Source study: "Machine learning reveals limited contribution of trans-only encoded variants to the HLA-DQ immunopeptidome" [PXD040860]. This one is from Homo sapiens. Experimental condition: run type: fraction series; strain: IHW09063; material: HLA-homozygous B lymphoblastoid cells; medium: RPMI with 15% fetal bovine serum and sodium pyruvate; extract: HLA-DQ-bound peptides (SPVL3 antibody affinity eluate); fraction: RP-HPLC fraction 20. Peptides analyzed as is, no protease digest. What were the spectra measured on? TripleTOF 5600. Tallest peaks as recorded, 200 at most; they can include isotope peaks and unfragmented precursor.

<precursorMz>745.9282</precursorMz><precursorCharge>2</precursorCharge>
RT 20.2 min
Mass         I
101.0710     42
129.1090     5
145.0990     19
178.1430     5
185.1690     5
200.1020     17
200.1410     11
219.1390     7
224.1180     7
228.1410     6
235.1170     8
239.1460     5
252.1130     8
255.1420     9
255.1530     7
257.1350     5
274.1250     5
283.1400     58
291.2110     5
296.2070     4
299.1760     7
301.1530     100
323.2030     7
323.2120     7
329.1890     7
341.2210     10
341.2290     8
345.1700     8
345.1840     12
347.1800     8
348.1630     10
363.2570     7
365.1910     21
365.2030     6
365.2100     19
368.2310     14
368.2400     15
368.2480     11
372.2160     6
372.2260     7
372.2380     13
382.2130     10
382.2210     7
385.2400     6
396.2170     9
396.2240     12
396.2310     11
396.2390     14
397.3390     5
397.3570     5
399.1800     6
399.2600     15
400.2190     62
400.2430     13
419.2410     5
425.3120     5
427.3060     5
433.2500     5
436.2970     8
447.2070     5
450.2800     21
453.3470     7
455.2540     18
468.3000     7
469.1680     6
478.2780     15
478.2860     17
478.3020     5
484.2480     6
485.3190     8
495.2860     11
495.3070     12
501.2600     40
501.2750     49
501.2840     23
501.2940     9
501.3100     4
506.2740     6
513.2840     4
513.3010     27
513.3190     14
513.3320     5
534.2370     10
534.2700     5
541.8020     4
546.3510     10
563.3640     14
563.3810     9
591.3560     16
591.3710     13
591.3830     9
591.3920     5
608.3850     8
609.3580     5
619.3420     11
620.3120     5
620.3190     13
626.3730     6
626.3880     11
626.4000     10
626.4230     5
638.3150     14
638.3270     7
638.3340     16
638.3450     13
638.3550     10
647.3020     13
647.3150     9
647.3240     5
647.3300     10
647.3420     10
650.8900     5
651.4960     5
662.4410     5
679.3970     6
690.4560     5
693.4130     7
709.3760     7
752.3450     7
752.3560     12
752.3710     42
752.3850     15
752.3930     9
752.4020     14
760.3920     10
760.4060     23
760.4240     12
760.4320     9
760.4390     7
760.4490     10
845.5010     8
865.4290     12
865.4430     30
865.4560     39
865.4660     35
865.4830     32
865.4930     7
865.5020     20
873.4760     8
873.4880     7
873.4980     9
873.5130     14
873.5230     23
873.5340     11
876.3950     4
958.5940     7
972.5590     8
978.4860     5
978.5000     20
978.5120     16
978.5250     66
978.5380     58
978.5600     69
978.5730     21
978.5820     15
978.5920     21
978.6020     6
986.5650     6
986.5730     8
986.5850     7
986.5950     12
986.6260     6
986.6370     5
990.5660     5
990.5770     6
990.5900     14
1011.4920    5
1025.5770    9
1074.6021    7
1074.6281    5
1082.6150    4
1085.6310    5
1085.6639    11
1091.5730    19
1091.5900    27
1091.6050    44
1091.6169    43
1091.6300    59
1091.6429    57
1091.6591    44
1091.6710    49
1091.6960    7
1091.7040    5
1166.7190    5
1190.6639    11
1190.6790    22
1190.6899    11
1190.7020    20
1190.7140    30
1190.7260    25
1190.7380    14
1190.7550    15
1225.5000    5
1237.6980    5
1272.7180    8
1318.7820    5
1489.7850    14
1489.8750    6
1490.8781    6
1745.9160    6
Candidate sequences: {"TAQVIILNHPGQIS": "99%"}
PTMs: none
Elemental formula: C66H111N19O20
Cleavages seen: 9 of 13
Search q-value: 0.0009
Labelled peaks: 101.0710 -> immonium Q; 145.0990 -> a2; 219.1390 -> y2; 283.1400 -> b3-18; 299.1760 -> internal-AQV; 301.1530 -> b3; 329.1890 -> y3-18; 341.2210 -> internal-QVI; 365.1910 -> internal-LNH; 372.2260 -> a4; 382.2130 -> b4-18; 396.2240 -> internal-PGQI; 400.2190 -> b4; 478.2780 -> internal-ILNH; 484.2480 -> y5-17; 495.2860 -> b5-18; 501.2600 -> y5; 513.3010 -> b5; 608.3850 -> b6-18; 609.3580 -> b6-17; 620.3190 -> y6-18; 626.3880 -> b6; 638.3340 -> y6; 693.4130 -> b13^2; 752.3710 -> y7; 865.4560 -> y8; 972.5590 -> b9-18; 978.5380 -> y9; 990.5900 -> b9; 1074.6021 -> y10-17; 1091.6169 -> y10; 1190.6899 -> y11; 1272.7180 -> b12